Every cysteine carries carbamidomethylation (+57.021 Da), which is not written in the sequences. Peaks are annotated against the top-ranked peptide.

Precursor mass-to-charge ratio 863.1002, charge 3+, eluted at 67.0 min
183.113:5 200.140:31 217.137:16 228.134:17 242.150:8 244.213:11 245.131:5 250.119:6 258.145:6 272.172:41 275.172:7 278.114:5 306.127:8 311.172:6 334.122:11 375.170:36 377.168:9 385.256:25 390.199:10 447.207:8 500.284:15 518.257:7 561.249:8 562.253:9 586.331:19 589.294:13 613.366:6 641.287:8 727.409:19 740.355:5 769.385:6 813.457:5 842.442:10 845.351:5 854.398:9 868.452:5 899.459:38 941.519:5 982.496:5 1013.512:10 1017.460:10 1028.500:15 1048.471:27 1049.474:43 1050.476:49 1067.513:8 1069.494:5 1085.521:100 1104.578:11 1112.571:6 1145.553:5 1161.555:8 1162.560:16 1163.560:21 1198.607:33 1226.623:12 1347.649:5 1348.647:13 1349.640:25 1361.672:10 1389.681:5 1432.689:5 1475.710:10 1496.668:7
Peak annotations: 200.140 internal-NI-CO | 217.137 a2 | 228.134 internal-NI | 245.131 b2 | 250.119 internal-NY-CO | 272.172 y2 | 278.114 internal-NY | 385.256 y3 | 500.284 y4 | 613.366 y5 | 727.409 y6 | 842.442 b8 | 899.459 b9 | 1013.512 b10 | 1028.500 y9 | 1067.513 y10-H2O | 1085.521 y10 | 1112.571 b11 | 1163.560 y22-NH3^2 | 1198.607 y11 | 1226.623 b12 | 1361.672 y12 | 1389.681 b13 | 1475.710 y13
Putative peptide: MIKPGSDIGNVNYLGEGDNIDIPR - 0.99
Formula: C111H179N31O38S
Intensity explained: 50%
Neutral mass: 2586.279 Da

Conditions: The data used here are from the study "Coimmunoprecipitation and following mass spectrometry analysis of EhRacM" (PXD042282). Species: Entamoeba histolytica HM-1:IMSS. The sample: strain: HM-1:IMSS; material: trophozoites; genotype: HA-EhRacM overexpression; treatment: DSP crosslinking; medium: BIS medium; extract: anti-HA co-immunoprecipitation eluate. Protease used: trypsin. Recorded on Orbitrap Fusion Lumos.